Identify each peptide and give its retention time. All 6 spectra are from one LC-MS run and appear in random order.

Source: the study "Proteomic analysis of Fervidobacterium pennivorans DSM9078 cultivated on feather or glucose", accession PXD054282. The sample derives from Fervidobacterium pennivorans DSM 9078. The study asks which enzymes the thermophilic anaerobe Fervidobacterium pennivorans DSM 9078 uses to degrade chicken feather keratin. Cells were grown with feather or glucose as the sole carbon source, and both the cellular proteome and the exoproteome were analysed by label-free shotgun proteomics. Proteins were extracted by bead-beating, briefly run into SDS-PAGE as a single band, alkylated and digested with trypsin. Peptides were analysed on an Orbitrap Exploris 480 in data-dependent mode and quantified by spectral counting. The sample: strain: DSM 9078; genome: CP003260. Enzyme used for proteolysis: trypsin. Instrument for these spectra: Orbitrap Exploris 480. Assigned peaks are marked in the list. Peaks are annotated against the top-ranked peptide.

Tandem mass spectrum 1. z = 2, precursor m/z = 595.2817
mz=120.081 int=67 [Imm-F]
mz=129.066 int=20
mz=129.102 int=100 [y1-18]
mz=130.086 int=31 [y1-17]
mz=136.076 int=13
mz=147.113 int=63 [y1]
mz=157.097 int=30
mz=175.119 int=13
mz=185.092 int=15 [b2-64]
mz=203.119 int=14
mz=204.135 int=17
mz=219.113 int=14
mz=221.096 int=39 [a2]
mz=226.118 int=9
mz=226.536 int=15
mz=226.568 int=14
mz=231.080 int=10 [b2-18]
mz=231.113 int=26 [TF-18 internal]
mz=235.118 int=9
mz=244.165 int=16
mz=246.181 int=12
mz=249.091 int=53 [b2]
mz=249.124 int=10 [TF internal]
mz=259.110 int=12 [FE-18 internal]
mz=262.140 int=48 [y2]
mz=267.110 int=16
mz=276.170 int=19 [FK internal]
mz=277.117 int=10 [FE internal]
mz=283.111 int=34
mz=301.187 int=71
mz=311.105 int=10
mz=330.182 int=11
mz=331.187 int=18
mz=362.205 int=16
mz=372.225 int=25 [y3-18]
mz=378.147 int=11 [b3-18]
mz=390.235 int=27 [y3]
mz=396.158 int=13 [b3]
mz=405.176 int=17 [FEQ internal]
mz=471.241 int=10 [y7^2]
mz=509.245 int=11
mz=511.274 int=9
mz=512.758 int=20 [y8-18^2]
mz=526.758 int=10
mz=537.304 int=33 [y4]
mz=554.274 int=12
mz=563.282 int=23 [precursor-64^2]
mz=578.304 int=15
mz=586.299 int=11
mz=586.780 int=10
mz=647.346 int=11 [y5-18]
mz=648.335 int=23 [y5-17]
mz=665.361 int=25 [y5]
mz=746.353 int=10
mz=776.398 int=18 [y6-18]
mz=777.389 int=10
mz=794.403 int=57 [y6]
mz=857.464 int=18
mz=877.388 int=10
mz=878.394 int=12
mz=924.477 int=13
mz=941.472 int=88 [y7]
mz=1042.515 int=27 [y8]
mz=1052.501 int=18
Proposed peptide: M[+15.9949]TFEQFKDK
Probability correct: 0.99
Next best: none in contention
Elution time: 25.3 minutes

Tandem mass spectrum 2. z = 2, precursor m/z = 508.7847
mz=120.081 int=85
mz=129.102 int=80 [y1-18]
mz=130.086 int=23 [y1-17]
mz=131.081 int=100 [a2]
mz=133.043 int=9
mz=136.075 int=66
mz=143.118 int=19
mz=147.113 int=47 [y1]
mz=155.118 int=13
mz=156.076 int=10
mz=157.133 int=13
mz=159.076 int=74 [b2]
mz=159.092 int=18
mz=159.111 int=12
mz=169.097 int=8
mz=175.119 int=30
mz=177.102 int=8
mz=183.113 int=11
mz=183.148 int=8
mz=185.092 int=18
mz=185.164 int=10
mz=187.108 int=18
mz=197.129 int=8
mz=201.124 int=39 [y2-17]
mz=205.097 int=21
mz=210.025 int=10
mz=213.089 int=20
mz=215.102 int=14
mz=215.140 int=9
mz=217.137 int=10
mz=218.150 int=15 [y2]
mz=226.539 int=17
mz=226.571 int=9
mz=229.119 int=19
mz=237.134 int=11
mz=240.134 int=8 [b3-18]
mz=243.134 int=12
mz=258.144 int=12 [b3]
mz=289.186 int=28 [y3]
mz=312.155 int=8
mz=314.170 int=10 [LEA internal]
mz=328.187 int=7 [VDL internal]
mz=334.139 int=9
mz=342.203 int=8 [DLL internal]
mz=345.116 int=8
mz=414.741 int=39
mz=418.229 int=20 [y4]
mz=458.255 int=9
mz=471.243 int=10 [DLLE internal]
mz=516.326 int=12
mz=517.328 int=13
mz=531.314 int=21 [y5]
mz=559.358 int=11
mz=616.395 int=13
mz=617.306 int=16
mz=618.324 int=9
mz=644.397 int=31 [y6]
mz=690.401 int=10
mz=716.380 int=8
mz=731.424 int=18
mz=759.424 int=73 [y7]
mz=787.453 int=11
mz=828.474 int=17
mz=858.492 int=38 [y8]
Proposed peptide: SAVDLLEAAK
Probability correct: 0.99
Next best: none in contention
Elution time: 60.4 minutes

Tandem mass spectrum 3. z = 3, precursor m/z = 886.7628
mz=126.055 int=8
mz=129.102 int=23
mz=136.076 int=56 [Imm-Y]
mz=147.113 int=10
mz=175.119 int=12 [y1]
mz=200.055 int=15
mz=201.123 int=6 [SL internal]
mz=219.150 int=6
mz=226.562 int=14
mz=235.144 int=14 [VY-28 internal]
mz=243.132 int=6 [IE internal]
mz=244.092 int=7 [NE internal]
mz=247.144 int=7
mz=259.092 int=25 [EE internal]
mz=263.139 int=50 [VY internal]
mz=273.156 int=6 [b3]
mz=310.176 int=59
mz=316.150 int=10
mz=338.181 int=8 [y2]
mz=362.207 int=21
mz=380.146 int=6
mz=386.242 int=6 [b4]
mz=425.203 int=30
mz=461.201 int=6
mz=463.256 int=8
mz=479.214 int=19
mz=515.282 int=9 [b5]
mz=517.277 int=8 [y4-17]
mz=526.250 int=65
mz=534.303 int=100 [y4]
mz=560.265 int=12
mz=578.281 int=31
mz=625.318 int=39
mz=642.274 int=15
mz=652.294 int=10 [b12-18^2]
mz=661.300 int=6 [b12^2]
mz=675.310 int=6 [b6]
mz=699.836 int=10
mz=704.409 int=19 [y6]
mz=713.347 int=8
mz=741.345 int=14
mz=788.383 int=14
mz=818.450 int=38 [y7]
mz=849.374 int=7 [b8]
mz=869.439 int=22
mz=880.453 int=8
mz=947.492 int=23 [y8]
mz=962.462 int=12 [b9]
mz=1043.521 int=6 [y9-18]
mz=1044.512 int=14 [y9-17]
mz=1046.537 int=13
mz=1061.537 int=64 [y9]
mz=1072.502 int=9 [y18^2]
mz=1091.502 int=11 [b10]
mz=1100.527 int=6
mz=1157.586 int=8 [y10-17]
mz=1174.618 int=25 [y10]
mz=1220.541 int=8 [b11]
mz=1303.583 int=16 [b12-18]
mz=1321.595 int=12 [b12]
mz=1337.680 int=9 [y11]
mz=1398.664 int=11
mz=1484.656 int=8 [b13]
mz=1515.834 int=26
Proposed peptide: SGKIEC[+57.0215]SSLEETYINENGIPVYR
Probability correct: 0.99
Next best: none in contention
Elution time: 66.9 minutes

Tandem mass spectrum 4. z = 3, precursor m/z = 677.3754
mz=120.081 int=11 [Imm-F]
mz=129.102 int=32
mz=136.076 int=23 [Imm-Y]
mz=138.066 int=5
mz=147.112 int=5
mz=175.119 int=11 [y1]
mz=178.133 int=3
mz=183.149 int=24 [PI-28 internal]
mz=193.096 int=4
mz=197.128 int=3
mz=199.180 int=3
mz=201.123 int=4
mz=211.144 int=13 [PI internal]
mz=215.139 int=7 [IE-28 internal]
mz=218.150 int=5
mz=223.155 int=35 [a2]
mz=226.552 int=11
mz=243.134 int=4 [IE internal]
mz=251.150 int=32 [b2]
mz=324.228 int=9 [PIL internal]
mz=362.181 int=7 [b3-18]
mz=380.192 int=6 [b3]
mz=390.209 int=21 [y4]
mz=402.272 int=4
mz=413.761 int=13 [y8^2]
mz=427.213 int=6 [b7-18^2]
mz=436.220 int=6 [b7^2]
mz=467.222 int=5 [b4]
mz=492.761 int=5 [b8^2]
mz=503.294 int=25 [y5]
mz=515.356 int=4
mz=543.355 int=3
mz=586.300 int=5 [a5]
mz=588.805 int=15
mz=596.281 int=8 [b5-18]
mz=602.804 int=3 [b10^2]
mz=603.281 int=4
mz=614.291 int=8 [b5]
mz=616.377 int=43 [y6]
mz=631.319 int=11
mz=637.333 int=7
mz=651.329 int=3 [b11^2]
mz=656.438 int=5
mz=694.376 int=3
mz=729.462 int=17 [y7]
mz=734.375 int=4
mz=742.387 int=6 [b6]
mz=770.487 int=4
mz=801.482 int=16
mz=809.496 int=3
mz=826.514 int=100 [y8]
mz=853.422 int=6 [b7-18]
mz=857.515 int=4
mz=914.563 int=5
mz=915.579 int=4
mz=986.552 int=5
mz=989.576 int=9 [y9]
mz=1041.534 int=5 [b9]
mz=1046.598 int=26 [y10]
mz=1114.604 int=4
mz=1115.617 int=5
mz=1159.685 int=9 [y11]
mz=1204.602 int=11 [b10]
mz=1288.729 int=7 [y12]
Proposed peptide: HIESFKELGYPILIGASR
Probability correct: 0.99
Next best: none in contention
Elution time: 72.8 minutes

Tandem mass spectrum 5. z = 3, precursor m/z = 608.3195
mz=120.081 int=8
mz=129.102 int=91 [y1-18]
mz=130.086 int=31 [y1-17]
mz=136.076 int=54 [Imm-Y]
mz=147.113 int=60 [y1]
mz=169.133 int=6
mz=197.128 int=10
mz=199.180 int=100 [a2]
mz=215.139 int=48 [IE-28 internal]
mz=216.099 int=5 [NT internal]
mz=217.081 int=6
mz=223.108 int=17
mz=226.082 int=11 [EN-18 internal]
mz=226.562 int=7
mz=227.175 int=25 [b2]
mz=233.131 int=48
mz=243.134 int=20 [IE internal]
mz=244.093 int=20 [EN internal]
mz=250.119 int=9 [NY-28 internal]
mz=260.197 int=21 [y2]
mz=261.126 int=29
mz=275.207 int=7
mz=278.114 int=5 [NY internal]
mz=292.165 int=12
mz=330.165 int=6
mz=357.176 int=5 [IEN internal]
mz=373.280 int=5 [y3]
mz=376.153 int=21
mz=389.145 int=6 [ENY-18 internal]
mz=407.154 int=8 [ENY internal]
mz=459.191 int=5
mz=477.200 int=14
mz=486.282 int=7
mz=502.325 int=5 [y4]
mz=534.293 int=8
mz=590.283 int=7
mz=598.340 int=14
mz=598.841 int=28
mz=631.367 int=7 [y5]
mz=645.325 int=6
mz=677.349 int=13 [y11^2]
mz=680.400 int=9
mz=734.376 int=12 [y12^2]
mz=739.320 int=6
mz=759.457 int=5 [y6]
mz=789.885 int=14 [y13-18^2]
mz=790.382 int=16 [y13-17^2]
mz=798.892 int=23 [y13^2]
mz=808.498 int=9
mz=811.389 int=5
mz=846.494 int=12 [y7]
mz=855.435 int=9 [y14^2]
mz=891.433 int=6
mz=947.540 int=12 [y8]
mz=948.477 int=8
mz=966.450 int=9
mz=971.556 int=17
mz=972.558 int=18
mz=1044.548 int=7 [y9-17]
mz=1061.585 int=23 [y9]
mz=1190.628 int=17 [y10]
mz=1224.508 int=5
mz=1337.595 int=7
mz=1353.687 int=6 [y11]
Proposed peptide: IIENYENTSKEEILK
Probability correct: 0.99
Next best: none in contention
Elution time: 43.6 minutes

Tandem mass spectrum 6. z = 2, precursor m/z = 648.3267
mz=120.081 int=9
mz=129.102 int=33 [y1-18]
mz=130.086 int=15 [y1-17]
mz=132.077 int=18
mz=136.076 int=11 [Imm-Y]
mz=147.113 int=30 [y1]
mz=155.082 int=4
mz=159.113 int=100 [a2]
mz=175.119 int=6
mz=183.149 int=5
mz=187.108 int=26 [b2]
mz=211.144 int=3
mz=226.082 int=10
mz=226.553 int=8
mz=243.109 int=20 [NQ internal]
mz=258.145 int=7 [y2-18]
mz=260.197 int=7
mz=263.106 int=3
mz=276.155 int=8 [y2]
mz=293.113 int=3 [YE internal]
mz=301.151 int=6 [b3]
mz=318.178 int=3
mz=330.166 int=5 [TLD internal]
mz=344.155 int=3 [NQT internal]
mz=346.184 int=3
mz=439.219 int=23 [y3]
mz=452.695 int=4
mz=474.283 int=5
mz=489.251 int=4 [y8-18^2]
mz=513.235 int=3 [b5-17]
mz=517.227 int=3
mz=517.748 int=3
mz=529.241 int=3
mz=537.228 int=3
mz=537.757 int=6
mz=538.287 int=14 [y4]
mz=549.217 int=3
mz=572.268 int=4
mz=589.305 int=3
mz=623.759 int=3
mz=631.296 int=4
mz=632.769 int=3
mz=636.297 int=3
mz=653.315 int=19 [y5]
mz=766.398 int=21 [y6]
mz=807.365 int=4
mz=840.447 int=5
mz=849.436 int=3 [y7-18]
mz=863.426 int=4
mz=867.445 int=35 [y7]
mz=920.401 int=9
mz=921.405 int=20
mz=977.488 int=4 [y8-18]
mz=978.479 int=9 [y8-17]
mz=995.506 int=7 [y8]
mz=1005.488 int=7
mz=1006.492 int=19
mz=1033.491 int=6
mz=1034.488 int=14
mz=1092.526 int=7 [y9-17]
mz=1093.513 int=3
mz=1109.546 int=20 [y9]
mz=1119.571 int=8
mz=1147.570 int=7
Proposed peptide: SVNQTLDVYEK
Probability correct: 0.99
Next best: none in contention
Elution time: 41.9 minutes